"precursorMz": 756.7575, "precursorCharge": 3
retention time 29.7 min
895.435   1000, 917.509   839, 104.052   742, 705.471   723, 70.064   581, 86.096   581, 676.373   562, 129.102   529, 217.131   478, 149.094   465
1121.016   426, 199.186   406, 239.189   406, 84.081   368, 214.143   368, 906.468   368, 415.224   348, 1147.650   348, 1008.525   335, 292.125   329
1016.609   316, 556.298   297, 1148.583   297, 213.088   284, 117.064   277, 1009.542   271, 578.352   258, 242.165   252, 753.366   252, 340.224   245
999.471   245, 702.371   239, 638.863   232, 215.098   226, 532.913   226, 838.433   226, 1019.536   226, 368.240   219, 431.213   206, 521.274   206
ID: KLPPGVLPDVMLIGSYQIEAK
Estimated confidence: 0.90
Modified residues: none; Formula: C105H174N24O29S; Precursor mass error: -4.1 ppm; Intensity explained: 54%; Protein: Uncharacterized protein LOC113219320 (LOC113219320, A0A7M7MVX3); Taxon: Apis mellifera; Order not fixed by the main ion series: K1-L7, P8-D9, S15-K21
Identified fragments:
m/z 70.064: imm P
m/z 84.081: imm K-17
m/z 86.096: imm L/I
m/z 104.052: imm M
m/z 129.102: y1-18
m/z 213.088: internal-PD
m/z 215.098: internal-DV
m/z 292.125: internal-YQ
m/z 676.373: y12(2+)
m/z 705.471: b7
m/z 838.433: y7
m/z 895.435: y8
m/z 917.509: b9
m/z 1008.525: y9
m/z 1009.542: y9 isotope
m/z 1016.609: b10
m/z 1147.650: b11

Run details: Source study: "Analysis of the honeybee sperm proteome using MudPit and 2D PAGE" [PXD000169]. The sample derives from Apis mellifera. Experimental condition: material: sperm; time: adult male, 2-3 weeks after emergence; method: MudPIT, strong cation exchange then C18, Agilent QTOF. Proteolytic enzyme: trypsin.